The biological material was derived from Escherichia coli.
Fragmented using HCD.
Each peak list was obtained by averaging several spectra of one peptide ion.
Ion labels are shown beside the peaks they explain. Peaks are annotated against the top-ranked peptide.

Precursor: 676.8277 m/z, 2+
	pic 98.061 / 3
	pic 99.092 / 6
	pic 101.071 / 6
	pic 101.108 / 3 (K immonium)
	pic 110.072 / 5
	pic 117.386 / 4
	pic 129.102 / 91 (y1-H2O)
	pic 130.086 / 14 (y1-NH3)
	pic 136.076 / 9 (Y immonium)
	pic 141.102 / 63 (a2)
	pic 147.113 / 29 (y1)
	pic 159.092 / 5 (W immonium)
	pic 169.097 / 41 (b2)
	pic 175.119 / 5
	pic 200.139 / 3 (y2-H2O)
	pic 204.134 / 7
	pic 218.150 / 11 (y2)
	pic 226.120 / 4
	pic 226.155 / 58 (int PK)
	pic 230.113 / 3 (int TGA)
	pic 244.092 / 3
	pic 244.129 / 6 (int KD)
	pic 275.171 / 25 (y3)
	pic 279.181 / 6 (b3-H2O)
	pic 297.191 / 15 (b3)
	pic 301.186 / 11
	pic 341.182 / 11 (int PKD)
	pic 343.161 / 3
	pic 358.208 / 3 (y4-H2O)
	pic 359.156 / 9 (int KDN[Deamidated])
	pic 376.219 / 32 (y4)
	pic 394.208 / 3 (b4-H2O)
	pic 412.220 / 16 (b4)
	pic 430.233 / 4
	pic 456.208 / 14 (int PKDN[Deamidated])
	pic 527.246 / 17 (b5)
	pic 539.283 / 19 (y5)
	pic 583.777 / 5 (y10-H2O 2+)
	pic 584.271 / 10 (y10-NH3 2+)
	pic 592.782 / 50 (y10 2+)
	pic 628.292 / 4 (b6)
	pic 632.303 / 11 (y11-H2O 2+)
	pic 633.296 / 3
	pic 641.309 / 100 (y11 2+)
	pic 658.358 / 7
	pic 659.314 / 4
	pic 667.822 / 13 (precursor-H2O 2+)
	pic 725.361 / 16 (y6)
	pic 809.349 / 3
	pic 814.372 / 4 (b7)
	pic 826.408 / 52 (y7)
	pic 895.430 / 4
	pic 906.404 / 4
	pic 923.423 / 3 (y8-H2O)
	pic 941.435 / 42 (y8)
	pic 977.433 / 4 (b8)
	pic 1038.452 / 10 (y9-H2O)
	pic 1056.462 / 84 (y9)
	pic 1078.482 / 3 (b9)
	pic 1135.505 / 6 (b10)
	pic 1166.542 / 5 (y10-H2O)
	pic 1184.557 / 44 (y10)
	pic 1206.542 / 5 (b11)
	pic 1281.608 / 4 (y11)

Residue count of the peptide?
Residue count: 12.

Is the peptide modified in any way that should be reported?
Affirmative: deamidation on N5.

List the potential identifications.
- APKDN[Deamidated]TWYTGAK (confidence 0.99)

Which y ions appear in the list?
y1, y2, y3, y4, y5, y6, y7, y8, y9, y10 and y11.

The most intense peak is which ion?
The ion y11 2+ accounts for m/z 641.309: the last 11 residues (PKDNTWYTGAK), charge 2+.

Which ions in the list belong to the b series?
b2, b3, b4, b5, b6, b7, b8, b9, b10 and b11.

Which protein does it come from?
Outer membrane protein A (ompA, P0A910), residues 22 to 33.